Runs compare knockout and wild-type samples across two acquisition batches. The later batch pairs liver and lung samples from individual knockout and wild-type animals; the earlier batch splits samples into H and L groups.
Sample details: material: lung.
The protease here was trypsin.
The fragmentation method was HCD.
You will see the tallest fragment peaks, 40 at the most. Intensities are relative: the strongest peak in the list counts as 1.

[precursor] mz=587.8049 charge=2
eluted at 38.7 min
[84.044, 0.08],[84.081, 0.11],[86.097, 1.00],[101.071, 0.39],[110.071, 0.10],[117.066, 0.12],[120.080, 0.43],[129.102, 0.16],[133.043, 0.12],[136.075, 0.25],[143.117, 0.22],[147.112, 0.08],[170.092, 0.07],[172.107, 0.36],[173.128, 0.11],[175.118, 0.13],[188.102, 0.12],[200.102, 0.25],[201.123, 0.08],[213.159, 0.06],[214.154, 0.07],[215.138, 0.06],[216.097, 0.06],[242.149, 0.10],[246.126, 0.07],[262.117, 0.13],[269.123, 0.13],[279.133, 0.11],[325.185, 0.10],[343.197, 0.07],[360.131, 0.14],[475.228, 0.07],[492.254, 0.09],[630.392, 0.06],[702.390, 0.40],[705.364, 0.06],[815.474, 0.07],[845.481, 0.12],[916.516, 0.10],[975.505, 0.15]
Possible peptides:
#1 [Carbamidomethyl]-AAC[Carbamidomethyl]LPLPGYR 65%
Neutral mass: 1173.595 Da
Matched peaks: Imm-L/I at 86.097, y6 at 702.390, a1 at 101.071, a2 at 172.107, Imm-Y at 136.075, b2 at 200.102, y8 at 975.505, b3 at 360.131, y1 at 175.118, Imm-C(cam) at 133.043, y4 at 492.254, y4-NH3 at 475.228, y7 at 815.474